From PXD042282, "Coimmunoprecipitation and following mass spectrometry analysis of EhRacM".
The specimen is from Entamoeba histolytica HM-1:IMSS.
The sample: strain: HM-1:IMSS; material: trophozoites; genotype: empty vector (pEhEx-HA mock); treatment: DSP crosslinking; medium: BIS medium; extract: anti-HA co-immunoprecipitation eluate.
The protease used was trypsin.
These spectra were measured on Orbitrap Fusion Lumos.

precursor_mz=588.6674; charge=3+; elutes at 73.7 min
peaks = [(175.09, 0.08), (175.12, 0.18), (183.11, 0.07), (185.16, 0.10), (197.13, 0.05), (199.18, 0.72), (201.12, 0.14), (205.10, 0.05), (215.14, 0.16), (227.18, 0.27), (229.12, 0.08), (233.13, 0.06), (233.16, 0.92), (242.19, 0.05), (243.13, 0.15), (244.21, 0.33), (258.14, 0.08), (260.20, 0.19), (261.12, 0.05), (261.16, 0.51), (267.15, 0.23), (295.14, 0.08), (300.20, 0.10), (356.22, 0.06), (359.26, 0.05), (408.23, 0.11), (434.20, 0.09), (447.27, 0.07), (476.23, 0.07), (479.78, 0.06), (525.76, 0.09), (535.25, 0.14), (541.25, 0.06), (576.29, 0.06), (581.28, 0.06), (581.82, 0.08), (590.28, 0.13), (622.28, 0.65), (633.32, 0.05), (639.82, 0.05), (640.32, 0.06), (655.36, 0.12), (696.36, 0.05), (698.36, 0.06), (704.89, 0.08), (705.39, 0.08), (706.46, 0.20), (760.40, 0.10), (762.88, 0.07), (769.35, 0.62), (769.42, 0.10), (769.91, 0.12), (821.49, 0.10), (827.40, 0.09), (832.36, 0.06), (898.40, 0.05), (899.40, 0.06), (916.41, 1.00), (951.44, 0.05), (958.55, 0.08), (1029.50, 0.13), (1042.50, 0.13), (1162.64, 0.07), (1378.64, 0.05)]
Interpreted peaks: a2+ = 199.18 | b2+ = 227.18 | y2-H2O+ = 242.19 | y2+ = 260.20 | b3+ = 356.22 | y3+ = 359.26 | int(PIHV) = 447.27 | y8++ = 479.78 | y10++ = 581.82 | y11++ = 655.36 | y12++ = 704.89 | y12++ M+1 = 705.39 | y6+ = 706.46 | y13-H2O++ = 760.40 | y13++ = 769.42 | y13++ M+1 = 769.91 | y7+ = 821.49 | y8+ = 958.55 | y10+ = 1162.64
Candidate: LLEVFGFHDPIHVIK
Posterior probability: 99%
Runners-up: -
Mods: none | Chemical formula: C86H130N20O20 | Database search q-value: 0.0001 | Protein: Diacylglycerol kinase (EHI_129320, C4M9W5) | Residues: 468-482 | Order not fixed by the main ion series: G6-F7, P10-H12, I14-K15